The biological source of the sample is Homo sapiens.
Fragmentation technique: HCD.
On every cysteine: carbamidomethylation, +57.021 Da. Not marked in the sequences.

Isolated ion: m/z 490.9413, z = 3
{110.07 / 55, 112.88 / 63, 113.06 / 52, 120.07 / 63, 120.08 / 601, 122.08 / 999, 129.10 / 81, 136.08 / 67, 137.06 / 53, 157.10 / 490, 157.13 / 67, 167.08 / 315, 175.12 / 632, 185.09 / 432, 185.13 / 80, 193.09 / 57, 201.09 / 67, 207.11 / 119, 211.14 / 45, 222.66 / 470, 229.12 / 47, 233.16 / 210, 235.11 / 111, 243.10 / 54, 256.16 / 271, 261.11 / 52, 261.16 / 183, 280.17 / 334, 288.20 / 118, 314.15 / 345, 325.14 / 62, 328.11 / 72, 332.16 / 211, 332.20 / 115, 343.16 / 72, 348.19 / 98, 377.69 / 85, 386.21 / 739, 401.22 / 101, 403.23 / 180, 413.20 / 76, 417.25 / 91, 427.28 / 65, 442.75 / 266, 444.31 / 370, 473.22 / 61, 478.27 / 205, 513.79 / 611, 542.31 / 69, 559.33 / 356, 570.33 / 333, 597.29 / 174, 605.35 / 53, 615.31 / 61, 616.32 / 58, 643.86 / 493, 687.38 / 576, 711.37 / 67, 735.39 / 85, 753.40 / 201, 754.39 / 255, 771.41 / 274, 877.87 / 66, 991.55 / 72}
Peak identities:
  120.08 imm. F
  157.10 a2
  157.13 internal-LA-28
  167.08 b2-18
  175.12 y1
  185.09 b2
  185.13 internal-LA
  207.11 internal-SF-28
  211.14 internal-LP
  222.66 y3^2+
  229.12 internal-DI
  233.16 internal-FL-28
  235.11 internal-SF
  256.16 internal-LAA
  261.16 internal-FL
  280.17 y4^2+
  314.15 b3-18
  328.11 internal-PDD
  332.16 b3
  332.20 internal-FLA
  348.19 internal-SFL
  377.69 y6-17^2+
  386.21 y6^2+
  403.23 internal-FLAA
  442.75 y7^2+
  444.31 y3
  478.27 y8^2+
  513.79 y9^2+
  542.31 y4-17
  559.33 y4
  570.33 y10^2+
  643.86 y11^2+
  687.38 y12^2+
  753.40 y6-18
  754.39 y6-17
  771.41 y6
Putative peptide: PSFLAALPDDIRR
Posterior probability: 99%
PTMs: none
Theoretical neutral mass: 1469.7991 Da
Mass error: +2.0 ppm
Backbone bonds with an ion: 10 of 12
Source protein: E3 ubiquitin-protein ligase HUWE1 (HUWE1, Q7Z6Z7)
Species: Homo sapiens
Measured neutral mass: 1469.802 Da